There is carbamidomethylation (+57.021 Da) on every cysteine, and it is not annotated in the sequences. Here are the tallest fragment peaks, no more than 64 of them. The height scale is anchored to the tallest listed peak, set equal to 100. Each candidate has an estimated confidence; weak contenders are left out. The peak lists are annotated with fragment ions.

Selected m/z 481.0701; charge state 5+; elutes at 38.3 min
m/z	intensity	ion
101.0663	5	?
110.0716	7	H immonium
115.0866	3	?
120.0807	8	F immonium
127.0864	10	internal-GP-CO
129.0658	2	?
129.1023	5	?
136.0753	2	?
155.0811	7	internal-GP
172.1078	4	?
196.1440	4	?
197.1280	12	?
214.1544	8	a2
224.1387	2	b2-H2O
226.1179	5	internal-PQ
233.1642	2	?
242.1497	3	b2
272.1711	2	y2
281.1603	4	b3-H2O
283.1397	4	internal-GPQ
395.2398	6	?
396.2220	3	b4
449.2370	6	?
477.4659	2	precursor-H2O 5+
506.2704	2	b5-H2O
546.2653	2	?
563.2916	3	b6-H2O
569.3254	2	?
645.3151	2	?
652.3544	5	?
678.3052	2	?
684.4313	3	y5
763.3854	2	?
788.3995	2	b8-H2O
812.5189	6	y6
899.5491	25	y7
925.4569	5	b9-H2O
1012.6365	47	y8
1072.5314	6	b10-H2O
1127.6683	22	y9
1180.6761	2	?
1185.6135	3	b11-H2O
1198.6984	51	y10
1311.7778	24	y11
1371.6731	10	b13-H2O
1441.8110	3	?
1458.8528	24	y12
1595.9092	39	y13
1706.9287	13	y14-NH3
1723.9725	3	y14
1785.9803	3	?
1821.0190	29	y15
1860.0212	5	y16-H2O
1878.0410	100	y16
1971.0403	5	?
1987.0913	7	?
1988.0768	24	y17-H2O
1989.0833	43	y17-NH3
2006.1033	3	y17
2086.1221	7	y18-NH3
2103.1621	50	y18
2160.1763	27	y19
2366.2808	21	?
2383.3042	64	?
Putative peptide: QLGPQGPQHFIADLSKKQRPR
Confidence in the match: 0.99
Formula: C106H173N35O29
Precursor error: +0.1 ppm
Intensity explained: 79%
Bond coverage: 16 of 20
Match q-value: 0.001
Protein match: Gastrin (Gast, P48757)
Protein positions: 59-79
Species: Mus musculus
Neutral mass: 2400.314 Da
Residues the ladder does not order: Q1-L2, K17-R19, P20-R21

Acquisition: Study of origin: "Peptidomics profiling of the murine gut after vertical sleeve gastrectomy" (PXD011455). The sample comes from Mus musculus. Recorded for this sample: extract: 80% acetonitrile supernatant, HLB solid phase extraction, reduced and alkylated peptides. The peptides went into the measurement without being digested by a protease. MS instrument: Q Exactive.